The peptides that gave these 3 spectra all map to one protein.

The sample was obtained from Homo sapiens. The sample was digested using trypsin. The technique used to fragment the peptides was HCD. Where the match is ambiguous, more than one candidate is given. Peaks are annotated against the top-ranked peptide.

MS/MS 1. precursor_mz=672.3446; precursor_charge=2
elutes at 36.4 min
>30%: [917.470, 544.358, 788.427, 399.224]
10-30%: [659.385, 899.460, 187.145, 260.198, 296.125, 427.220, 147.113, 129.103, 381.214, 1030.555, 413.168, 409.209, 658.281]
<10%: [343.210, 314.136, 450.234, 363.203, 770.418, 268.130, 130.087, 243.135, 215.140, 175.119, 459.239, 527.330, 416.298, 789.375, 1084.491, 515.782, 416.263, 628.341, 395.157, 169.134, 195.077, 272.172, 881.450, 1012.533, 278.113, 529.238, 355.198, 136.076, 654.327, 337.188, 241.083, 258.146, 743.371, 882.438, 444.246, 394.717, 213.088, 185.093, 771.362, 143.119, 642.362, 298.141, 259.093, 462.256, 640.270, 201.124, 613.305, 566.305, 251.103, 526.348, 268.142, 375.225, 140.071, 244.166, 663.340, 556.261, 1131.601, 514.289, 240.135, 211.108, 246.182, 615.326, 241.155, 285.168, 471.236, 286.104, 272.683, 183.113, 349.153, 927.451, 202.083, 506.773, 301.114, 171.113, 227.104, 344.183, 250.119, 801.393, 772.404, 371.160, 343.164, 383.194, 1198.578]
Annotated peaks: 147.113 = y1+, 260.198 = y2+, 416.298 = y3+, 544.358 = y4+, 659.385 = y5+, 788.427 = y6+, 394.717 = y6++, 917.470 = y7+, 459.239 = y7++, 1030.555 = y8+, 515.782 = y8++, 1131.601 = y9+, 566.305 = y9++, 213.088 = b2+, 314.136 = b3+, 427.220 = b4+, 556.261 = b5+, 1084.491 = b9+, 129.103 = y1-H2O+, 130.087 = y1-NH3+, 526.348 = y4-H2O+, 527.330 = y4-NH3+, 642.362 = y5-NH3+, 770.418 = y6-H2O+, 899.460 = y7-H2O+, 450.234 = y7-H2O++, 506.773 = y8-H2O++, 195.077 = b2-H2O+, 296.125 = b3-H2O+, 409.209 = b4-H2O+, 185.093 = a2+, 399.224 = a4+, 663.340 = p-H2O++, 187.145 = internal-TI-CO, 215.140 = internal-TI, 241.083 = internal-EE-H2O, 243.135 = internal-IE, 259.093 = internal-EE, 285.168 = internal-QR, 344.183 = internal-TIE, 529.238 = internal-EDQR
Proposed peptide: [Gln->pyro-Glu]-QTTIEEDQRIK
P(correct): 0.99

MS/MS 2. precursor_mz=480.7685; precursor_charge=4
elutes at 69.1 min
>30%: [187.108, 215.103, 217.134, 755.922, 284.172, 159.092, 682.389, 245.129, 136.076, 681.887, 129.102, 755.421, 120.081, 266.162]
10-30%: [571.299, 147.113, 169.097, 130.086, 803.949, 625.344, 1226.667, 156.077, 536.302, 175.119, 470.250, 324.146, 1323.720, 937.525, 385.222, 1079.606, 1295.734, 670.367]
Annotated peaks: 147.113 = y1+, 284.172 = y2+, 470.250 = y3+, 571.299 = y4+, 670.367 = y5+, 625.344 = y11++, 681.887 = y12++, 755.421 = y13++, 803.949 = y14++, 536.302 = y14+++, 215.103 = b2+, 129.102 = y1-H2O+, 130.086 = y1-NH3+, 266.162 = y2-H2O+, 187.108 = a2+, 169.097 = internal-PA, 217.134 = internal-PF-CO, 245.129 = internal-PF, 324.146 = internal-WH, 120.081 = F immonium, 159.092 = W immonium, 682.389 = y12++ isotope
Proposed peptide: VDVPFIGRPTPAVTWHK
P(correct): 0.99

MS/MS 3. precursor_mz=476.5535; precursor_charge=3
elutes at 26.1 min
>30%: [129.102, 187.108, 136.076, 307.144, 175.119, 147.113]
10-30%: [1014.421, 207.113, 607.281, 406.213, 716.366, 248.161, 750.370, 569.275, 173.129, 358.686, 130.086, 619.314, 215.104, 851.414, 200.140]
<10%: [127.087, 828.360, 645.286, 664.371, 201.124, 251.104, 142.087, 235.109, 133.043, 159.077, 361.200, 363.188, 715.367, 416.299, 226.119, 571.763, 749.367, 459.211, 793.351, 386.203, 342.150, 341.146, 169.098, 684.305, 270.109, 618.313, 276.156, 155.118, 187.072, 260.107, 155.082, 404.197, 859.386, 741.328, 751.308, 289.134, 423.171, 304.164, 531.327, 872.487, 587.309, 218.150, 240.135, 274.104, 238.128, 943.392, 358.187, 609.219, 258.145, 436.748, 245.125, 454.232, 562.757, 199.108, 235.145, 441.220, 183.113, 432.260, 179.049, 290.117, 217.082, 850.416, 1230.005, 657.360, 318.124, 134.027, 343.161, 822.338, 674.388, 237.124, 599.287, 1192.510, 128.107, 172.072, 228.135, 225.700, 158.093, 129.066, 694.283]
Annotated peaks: 147.113 = y1+, 307.144 = y2+, 406.213 = y3+, 569.275 = y4+, 684.305 = y5+, 741.328 = y6+, 828.360 = y7+, 943.392 = y8+, 1014.421 = y9+, 571.763 = y10++, 607.281 = y11++, 215.104 = b2+, 859.386 = b9+, 129.102 = y1-H2O+, 130.086 = y1-NH3+, 289.134 = y2-H2O+, 290.117 = y2-NH3+, 562.757 = y10-H2O++, 199.108 = b4-NH3++, 187.108 = a2+, 258.145 = a3+, 274.104 = internal-ADS, 386.203 = internal-AKAD, 423.171 = internal-YVC[Carbamidomethyl], 133.043 = C(cam) immonium, 136.076 = Y immonium
Proposed peptide: DVAKADSGDYVC[Carbamidomethyl]K
P(correct): 0.99

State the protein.
Titin (TTN, Q8WZ42).